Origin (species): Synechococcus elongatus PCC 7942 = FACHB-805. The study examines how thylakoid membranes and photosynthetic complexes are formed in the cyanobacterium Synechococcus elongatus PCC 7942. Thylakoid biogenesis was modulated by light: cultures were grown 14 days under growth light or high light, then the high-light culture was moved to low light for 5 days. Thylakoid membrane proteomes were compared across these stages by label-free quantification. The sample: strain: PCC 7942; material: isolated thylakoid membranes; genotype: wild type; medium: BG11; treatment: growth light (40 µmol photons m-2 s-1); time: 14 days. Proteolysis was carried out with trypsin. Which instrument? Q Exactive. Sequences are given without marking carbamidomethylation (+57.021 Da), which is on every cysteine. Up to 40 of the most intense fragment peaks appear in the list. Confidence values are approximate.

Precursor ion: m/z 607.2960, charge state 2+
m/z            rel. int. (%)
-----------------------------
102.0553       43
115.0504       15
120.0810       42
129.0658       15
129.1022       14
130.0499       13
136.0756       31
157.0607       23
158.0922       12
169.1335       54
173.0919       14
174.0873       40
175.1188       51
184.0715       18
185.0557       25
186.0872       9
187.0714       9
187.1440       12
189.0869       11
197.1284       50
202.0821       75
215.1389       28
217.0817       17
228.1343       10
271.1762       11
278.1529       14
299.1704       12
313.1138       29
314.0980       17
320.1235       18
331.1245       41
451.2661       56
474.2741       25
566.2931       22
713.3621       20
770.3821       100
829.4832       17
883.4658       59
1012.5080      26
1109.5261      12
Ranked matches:
* NSELGFDYLR (almost certain)
Backbone bonds with an ion: 7 of 9 | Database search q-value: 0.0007 | Protein: Protein translocase subunit SecA (secA, Q55357) | Position in protein: 183-192 | Taxon: Synechococcus elongatus | Measured neutral mass: 1212.577 Da | Cleavage: one end was not made by the enzyme | Stretches of unproven order: N1-S2, Y8-L9
Explained peaks: {"y6": 770.3821, "b2": 202.0821, "y7": 883.4658, "y3": 451.2661, "y1": 175.1188, "Imm-E": 102.0553, "Imm-F": 120.0810, "b3": 331.1245, "a2": 174.0873, "Imm-Y": 136.0756, "b3-H2O": 313.1138, "y8": 1012.5080, "b2-NH3": 185.0557, "y4": 566.2931, "y5": 713.3621, "b2-H2O": 184.0715, "int. GFD": 320.1235, "b3-NH3": 314.0980, "int. SE": 217.0817, "y1-NH3": 158.0922, "int. SE-CO": 189.0869, "y2-NH3": 271.1762}